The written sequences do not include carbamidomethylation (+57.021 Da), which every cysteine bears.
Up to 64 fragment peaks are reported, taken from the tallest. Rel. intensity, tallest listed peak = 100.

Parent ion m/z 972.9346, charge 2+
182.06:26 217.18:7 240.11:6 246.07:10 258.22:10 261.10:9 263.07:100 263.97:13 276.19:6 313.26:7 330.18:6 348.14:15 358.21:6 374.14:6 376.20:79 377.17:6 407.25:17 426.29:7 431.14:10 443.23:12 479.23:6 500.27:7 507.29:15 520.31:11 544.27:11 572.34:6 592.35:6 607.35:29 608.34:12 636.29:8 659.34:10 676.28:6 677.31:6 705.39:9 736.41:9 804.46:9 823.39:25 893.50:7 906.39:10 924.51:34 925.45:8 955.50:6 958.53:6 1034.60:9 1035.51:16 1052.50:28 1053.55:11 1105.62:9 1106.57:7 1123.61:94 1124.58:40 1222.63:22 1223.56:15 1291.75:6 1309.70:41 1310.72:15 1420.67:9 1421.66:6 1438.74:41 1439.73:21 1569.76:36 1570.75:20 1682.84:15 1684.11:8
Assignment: DM(ox)IMESVAQTSESLMEK 99%
Modifications: oxidation on M2 | Calculated monoisotopic mass: 1943.8526 Da | Precursor mass error: +1.0 ppm | Matched intensity: 82% | Bonds covered: 14 of 16 | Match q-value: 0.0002 | Neutral mass: 1943.855 Da | Order taken from the database: D1-M2, E16-K17
Fragment annotation:
mz,ion
276.19,y2+
407.25,y3+
520.31,y4+
607.35,y5+
736.41,y6+
823.39,y7+
924.51,y8+
1052.50,y9+
1123.61,y10+
1222.63,y11+
1309.70,y12+
1438.74,y13+
1569.76,y14+
1682.84,y15+
263.07,b2+
376.20,b3+
507.29,b4+
636.29,b5+
893.50,b8+
258.22,y2-H2O+
1034.60,y9-H2O+
1035.51,y9-NH3+
1291.75,y12-H2O+
1420.67,y13-H2O+
246.07,b2-NH3+
358.21,b3-H2O+
705.39,b6-H2O+
804.46,b7-H2O+
348.14,a3+
479.23,a4+
906.39,y8-H2O+ or y16-H2O++
1105.62,y10-H2O+ or b10-NH3+
377.17,b3+ iso1
608.34,y5+ iso1
925.45,y8+ iso1
1053.55,y9+ iso1
1124.58,y10+ iso1
1223.56,y11+ iso1
1310.72,y12+ iso1
1439.73,y13+ iso1
1570.75,y14+ iso1

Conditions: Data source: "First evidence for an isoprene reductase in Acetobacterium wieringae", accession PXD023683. Conditions of this sample: organism: enrichment culture (Acetobacterium wieringae and Comamonas sp.); material: cells; medium: H2/bicarbonate minimal medium; treatment: isoprene; time: 10 days. Digestion was done with trypsin. The instrument in this experiment was Orbitrap Fusion Lumos; ions were fragmented by HCD. MS2 resolution: low (0.5 m/z tolerance).